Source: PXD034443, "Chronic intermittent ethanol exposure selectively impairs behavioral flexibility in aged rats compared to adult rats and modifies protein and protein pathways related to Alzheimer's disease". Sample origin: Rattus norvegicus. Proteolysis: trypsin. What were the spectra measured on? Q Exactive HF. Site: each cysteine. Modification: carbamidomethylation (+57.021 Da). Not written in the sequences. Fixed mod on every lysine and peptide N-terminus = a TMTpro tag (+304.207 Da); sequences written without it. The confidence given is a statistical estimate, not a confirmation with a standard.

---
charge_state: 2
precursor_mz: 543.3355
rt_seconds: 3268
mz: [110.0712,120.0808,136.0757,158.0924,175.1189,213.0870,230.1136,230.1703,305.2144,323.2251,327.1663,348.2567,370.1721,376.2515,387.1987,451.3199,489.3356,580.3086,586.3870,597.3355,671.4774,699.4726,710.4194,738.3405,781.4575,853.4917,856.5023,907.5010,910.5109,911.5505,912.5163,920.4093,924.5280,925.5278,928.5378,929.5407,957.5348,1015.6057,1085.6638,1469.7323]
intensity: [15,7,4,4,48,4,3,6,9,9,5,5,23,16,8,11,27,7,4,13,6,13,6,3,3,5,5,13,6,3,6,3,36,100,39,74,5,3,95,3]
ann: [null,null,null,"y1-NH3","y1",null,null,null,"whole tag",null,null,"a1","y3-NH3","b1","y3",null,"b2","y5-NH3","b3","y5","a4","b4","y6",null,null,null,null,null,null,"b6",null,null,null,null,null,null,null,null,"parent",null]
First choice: ALPLPDR
Confidence in the match: 0.98
Not ruled out: none
Formula: C43[13C]7H85N11[15N]2O13; Theoretical neutral mass: 1084.6565 Da; Backbone bonds with an ion: 5 of 6; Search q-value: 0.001; Protein: RCG45481, isoform CRA_a (Asb6, A6JU06); Protein positions: 396-402; Organism: Rattus norvegicus; Observed mass: 1084.656 Da; Residues the ladder does not order: P5-D6